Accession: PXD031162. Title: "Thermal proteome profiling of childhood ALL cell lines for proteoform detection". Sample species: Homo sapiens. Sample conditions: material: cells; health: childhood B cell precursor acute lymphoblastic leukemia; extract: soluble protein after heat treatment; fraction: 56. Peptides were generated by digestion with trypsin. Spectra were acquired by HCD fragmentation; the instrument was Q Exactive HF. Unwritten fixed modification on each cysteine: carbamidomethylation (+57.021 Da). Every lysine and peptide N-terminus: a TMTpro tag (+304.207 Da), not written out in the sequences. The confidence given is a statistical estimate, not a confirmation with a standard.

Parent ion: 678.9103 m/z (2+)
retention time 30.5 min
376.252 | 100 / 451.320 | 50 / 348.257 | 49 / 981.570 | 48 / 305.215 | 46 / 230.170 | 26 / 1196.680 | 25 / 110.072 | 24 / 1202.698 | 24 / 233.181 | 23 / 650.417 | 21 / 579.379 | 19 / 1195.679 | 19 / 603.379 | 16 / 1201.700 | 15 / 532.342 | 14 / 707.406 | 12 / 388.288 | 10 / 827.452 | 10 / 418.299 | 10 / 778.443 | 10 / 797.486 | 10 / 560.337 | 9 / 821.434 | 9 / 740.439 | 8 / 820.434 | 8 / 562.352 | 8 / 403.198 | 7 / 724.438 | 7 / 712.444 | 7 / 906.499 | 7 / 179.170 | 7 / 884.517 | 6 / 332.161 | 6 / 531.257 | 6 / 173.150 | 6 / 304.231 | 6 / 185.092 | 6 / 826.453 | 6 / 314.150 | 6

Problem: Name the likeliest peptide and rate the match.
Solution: {"APSFAQK": "firm"}

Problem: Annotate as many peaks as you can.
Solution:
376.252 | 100 b(1) / 451.320 | 50 y(1) / 348.257 | 49 a(1) / 981.570 | 48 y(6) / 305.215 | 46 whole tag / 230.170 | 26 n/a / 1196.680 | 25 n/a / 110.072 | 24 n/a / 1202.698 | 24 n/a / 233.181 | 23 n/a / 650.417 | 21 y(3) / 579.379 | 19 y(2) / 1195.679 | 19 n/a / 603.379 | 16 n/a / 1201.700 | 15 n/a / 532.342 | 14 a(3) / 707.406 | 12 b(4) / 388.288 | 10 n/a / 827.452 | 10 n/a / 418.299 | 10 n/a / 778.443 | 10 b(5) / 797.486 | 10 y(4) / 560.337 | 9 b(3) / 821.434 | 9 n/a / 740.439 | 8 n/a / 820.434 | 8 n/a / 562.352 | 8 y(2)-17 / 403.198 | 7 int. PSFA / 724.438 | 7 n/a / 712.444 | 7 n/a / 906.499 | 7 b(6) / 179.170 | 7 n/a / 884.517 | 6 y(5) / 332.161 | 6 int. PSF / 531.257 | 6 int. PSFAQ / 173.150 | 6 n/a / 304.231 | 6 n/a / 185.092 | 6 int. PS / 826.453 | 6 n/a / 314.150 | 6 int. PSF-18

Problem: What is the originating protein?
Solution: Cyclin-G-associated kinase (GAK, O14976), residues 1166 to 1172.